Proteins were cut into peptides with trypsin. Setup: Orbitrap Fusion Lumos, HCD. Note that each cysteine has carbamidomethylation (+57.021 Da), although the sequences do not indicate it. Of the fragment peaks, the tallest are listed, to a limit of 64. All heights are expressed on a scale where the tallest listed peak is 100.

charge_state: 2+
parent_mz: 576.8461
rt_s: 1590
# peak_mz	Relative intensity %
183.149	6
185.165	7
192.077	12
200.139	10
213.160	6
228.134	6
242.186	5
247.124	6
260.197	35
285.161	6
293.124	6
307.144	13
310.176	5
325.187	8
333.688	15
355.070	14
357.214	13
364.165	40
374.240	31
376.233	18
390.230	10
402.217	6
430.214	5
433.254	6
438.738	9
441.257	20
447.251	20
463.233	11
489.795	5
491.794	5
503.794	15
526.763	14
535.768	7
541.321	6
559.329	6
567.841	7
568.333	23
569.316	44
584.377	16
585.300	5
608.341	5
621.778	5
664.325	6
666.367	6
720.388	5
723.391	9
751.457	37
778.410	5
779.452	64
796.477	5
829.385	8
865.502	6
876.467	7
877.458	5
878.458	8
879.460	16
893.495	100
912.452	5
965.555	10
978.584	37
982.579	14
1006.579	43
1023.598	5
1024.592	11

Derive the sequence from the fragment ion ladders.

The precursor ion (m/z 576.8461, charge 2+) has a neutral mass of 1151.678 Da.

y series from the C-terminal end, starting value H2O + H+ (19.018):
y2 260.197: +241.179 = possibly K + L/I (order not shown)
y3 374.240: +114.043 = N
y5 584.377: +210.137 = possibly L/I + P (order not shown)
y? 982.579: +398.202 = a stretch that the mass alone does not identify
Gap from the last y ion to MH+: 170.11 = possibly A + V, or G + L/I (order not shown)

Take a proton (1.007) as the start and read the b series from the N-terminus:
b? 441.257: +440.250 = a stretch that the mass alone does not identify
b? 569.316: +128.059 = Q
b? 666.367: +97.051 = P
b? 779.452: +113.085 = L/I
b? 893.495: +114.043 = N
b? 1006.579: +113.084 = L/I
Difference between MH+ less water and the last b ion: 128.10 = K

Between the cleavages of b 441.257 and y 982.579, by the precursor mass: 270.14 = possibly N + R (order not shown)

Result: <170.11><270.14>QPLNLK, incomplete where a mass is shown. Any L could be I.

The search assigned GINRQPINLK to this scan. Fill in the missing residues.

Gap 170.11 -> GI (170.106)
Gap 270.14 -> NR (270.144)
Whole peptide: calculated 1151.677 Da, measured 1151.678.

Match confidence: 99%
Ions assigned:
m/z 200.139: int. IN-CO
m/z 228.134: int. IN
m/z 242.186: y2-H2O
m/z 260.197: y2
m/z 325.187: int. PIN
m/z 333.688: b6^2
m/z 357.214: y3-NH3
m/z 374.240: y3
m/z 390.230: b7^2
m/z 438.738: b8-NH3^2
m/z 441.257: b4
m/z 447.251: b8^2
m/z 491.794: y8^2
m/z 503.794: b9^2
m/z 541.321: a5
m/z 567.841: precursor-H2O^2
m/z 568.333: precursor-NH3^2
m/z 569.316: b5
m/z 584.377: y5
m/z 666.367: b6
m/z 751.457: a7
m/z 779.452: b7
m/z 865.502: a8
m/z 876.467: b8-NH3
m/z 893.495: b8
m/z 965.555: y8-NH3
m/z 978.584: a9
m/z 982.579: y8
m/z 1006.579: b9